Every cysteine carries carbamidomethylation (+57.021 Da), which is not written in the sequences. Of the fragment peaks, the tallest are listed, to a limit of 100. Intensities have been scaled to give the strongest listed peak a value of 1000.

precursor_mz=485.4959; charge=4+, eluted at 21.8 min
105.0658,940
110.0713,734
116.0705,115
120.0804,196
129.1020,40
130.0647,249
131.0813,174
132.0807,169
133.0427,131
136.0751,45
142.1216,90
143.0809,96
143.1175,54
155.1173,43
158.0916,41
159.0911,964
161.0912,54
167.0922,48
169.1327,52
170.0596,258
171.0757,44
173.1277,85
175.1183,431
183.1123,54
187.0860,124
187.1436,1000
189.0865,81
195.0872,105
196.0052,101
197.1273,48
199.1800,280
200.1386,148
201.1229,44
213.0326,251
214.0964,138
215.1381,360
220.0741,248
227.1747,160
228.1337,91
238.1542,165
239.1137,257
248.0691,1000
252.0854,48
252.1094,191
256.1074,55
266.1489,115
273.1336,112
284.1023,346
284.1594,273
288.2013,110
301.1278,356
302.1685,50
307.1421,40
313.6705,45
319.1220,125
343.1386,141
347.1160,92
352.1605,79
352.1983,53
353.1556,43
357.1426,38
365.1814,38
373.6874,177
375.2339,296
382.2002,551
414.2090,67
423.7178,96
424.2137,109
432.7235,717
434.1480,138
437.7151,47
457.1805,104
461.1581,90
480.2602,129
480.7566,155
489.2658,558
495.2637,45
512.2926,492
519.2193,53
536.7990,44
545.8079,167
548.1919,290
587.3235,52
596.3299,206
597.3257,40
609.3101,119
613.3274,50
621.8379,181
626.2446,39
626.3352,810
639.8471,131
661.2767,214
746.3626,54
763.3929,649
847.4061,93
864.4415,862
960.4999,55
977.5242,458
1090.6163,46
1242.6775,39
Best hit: SCWNLSTILTHNHSLR
Confidence in the match: very high
Modified residues: only the fixed ones
Formula: C83H131N27O25S
Mass error: +0.8 ppm
Share of listed intensity explained: 76%
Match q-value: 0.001
Organism: Mus musculus
Specificity: one end was not made by the enzyme
Ions assigned: 110.0713 [Imm-H], 133.0427 [Imm-C(cam)], 158.0916 [y1-NH3], 159.0911 [Imm-W], 161.0912 [internal ST-CO], 171.0757 [internal ST-H2O], 173.1277 [internal LS-CO], 175.1183 [y1], 183.1123 [internal LS-H2O], 187.1436 [internal TI-CO], 189.0865 [internal ST], 197.1273 [internal TI-H2O], 199.1800 [internal IL-CO], 200.1386 [internal NL-CO], 201.1229 [internal LS], 215.1381 [internal TI], 220.0741 [a2], 227.1747 [internal IL], 228.1337 [internal NL], 239.1137 [internal TH], 248.0691 [b2], 252.1094 [internal HN], 273.1336 [internal WN-CO], 284.1594 [internal LST-H2O], 288.2013 [y2], 301.1278 [internal WN], 302.1685 [internal LST], 313.6705 [y5 2+], 319.1220 [internal CW-CO], 347.1160 [internal CW], 352.1983 [internal LTH], 353.1556 [internal THN], 373.6874 [y6-NH3 2+], 375.2339 [y3], 382.2002 [y6 2+], 414.2090 [internal WNL], 423.7178 [y7-H2O 2+], 424.2137 [y7-NH3 2+], 432.7235 [y7 2+], 434.1480 [b3], 461.1581 [internal CWN], 480.2602 [y8-H2O 2+], 480.7566 [y8-NH3 2+], 489.2658 [y8 2+], 495.2637 [y4-NH3], 512.2926 [y4], 536.7990 [y9-H2O 2+], 545.8079 [y9 2+], 548.1919 [b4], 587.3235 [y10-H2O 2+], 596.3299 [y10 2+], 609.3101 [y5-NH3], 626.3352 [y5], 639.8471 [y11 2+], 661.2767 [b5], 746.3626 [y6-NH3], 763.3929 [y6], 847.4061 [y7-NH3], 864.4415 [y7], 960.4999 [y8-NH3], 977.5242 [y8], 1090.6163 [y9]

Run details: organism=Mus musculus. Proteolytic enzyme: trypsin. MS/MS on Q Exactive HF, fragmentation by HCD.